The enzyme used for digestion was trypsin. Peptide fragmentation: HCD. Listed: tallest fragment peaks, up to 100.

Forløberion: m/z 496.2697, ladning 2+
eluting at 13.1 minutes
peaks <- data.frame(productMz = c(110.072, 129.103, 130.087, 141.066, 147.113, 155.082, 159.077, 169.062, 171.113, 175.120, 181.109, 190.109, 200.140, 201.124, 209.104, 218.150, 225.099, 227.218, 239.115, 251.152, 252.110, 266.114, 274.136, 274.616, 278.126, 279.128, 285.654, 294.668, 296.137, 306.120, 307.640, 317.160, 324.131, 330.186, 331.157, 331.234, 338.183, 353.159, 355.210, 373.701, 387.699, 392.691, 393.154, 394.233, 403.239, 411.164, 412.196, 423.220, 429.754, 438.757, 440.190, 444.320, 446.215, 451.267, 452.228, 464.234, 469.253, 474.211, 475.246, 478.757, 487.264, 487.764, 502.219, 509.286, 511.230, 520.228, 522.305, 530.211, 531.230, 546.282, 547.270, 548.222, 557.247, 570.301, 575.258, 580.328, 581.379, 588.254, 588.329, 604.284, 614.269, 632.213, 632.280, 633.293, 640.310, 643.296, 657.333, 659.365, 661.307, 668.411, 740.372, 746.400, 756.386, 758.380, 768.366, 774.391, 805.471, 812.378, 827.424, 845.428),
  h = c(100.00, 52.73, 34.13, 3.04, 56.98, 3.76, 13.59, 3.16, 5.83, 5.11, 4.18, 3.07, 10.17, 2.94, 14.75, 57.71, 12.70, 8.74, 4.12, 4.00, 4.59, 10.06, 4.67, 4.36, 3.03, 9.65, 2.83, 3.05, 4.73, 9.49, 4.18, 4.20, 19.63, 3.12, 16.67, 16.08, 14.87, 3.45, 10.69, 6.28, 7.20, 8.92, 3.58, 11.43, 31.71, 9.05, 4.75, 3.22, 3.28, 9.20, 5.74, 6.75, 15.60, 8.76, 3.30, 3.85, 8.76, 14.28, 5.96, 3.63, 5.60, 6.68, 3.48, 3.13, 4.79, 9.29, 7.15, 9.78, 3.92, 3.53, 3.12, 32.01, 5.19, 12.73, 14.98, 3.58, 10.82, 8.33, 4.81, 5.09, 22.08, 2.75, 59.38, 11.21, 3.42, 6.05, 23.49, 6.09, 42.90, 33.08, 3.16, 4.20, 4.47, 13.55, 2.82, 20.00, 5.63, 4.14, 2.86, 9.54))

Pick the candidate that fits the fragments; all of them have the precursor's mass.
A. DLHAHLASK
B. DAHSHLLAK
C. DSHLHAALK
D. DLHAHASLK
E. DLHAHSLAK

DAHSHLLAK, labeled B. Matched b and y ions by option: 5 for A, 19 for B, 7 for C, 4 for D and 10 for E.

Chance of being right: 99%
Annotated peaks:
imm(H)	110.072
y(2)	218.150
y(1)	147.113
y(1)-H2O	129.103
b(6)	661.307
y(1)-NH3	130.087
y(6)	668.411
b(5)	548.222
y(7)++	403.239
b(7)	774.391
b(3)	324.131
b(6)++	331.157
y(3)	331.234
internal SHL	338.183
internal AH	209.104
a(2)	159.077
internal HS	225.099
y(7)-H2O++	394.233
y(5)	581.379
y(2)-H2O	200.140
b(5)-H2O	530.211
b(8)	845.428
b(3)-H2O	306.120
a(5)	520.228
y(8)++	438.757
b(4)	411.164
internal SHLL	451.267
b(7)++	387.699
y(4)	444.320
precursor-H2O++ isotope	487.764
b(6)-H2O	643.296
internal HSHL	475.246
y(7)	805.471
precursor-H2O++	487.264
a(3)	296.137
b(7)-H2O	756.386
b(5)++	274.616
a(7)	746.400
internal AH-CO	181.109
internal HL	251.152
b(4)-H2O	393.154
y(8)-H2O++	429.754
b(8)++	423.220
b(2)-H2O	169.062
y(2)-NH3	201.124
b(8)-H2O	827.424